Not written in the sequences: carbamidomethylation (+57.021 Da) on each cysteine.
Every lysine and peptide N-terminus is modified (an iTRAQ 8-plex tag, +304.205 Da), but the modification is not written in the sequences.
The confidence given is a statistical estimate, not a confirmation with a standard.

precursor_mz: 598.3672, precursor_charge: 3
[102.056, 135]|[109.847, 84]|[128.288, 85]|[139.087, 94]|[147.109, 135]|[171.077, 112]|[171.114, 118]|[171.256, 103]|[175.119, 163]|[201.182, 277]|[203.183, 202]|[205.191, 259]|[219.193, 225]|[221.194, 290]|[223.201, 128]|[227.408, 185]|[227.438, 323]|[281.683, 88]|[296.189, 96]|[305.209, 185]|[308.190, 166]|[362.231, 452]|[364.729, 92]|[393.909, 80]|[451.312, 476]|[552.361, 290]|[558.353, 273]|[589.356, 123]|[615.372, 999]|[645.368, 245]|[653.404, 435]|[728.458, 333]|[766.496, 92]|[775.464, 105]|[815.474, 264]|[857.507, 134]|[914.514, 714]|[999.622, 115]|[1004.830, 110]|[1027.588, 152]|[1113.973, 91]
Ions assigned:
| m/z | ion |
|---|---|
| 102.056 | E immonium |
| 305.209 | tag ion |
| 362.231 | b1 |
| 451.312 | y1 |
| 552.361 | y2 |
| 558.353 | b3 |
| 615.372 | b4 |
| 653.404 | y3 |
| 728.458 | b5 |
| 766.496 | y4 |
| 857.507 | b6 |
| 914.514 | b7 |
| 1027.588 | b8 |
Peptide candidates:
1. GPVGLEGLLTTK - 0.99
Modified residues: only the fixed ones | Molecular formula: C67[13C]14H141N19[15N]2O23 | Precursor mass error: -6.8 ppm | Bond coverage: 10 of 11 | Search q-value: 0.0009 | Source protein: Delta-1-pyrroline-5-carboxylate synthase (ALDH18A1, A0A452DZ44) | Protein positions: 780-791 | Taxon: Capra hircus | Measured neutral mass: 1792.080 Da | Residues the ladder does not order: P2-V3

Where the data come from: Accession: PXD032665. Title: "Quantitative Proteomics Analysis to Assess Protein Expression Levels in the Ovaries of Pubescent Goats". Taxonomy: Capra hircus. Sample details: strain: Anhui white goat; material: ovary; itraq mix: prepubertal and pubertal ovaries. Proteolytic enzyme: trypsin. Source instrument: Q Exactive HF.